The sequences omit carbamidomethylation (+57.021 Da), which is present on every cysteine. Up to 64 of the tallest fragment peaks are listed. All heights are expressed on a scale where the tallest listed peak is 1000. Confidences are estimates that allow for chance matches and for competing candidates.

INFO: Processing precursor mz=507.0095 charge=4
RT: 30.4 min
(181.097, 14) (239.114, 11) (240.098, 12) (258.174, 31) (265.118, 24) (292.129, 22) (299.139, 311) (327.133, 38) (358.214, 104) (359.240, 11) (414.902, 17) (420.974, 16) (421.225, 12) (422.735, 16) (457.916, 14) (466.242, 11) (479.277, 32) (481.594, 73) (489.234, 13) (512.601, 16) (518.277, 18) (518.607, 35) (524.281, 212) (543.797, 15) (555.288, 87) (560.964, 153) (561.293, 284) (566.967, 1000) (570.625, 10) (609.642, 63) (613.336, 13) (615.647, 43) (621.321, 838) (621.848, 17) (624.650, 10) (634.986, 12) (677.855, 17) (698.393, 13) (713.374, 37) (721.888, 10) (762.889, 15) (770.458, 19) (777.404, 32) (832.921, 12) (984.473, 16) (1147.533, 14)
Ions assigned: 359.240 [y3], 258.174 [y4++], 358.214 [y6++], 422.735 [y7++], 479.277 [y8++], 543.797 [y9++], 621.848 [y10++], 414.902 [y10+++], 457.916 [y11+++], 721.888 [y12++], 481.594 [y12+++], 524.281 [y13+++], 566.967 [y14+++], 621.321 [y15+++], 466.242 [y15++++], 327.133 [b2], 698.393 [y6-NH3], 613.336 [y10-NH3++], 677.855 [y11-NH3++], 713.374 [y12-NH3++], 777.404 [y13-NH3++], 299.139 [a2], 292.129 [int(YQ)]
Top hit: YYQQAERELEAERLAR
Estimated confidence: very high, 99%
Could also be: none in contention
Mods: none
Molecular formula: C87H137N27O29
Mass error: +0.7 ppm
Cleavages seen: 12 of 15
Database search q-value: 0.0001
Source protein: NADH-ubiquinone oxidoreductase-like protein (CTHT_0011100, G0S0S8)
Species: Chaetomium thermophilum
Neutral mass: 2024.009 Da
Order taken from the database: A11-E12, L14-R16

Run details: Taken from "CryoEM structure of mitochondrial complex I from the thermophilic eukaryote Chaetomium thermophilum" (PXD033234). Origin (species): Thermochaetoides thermophila. Sample conditions: material: purified mitochondrial complex I. Proteins were cut into peptides with trypsin. Instrument used: Orbitrap Fusion Lumos. Fragmentation used: HCD.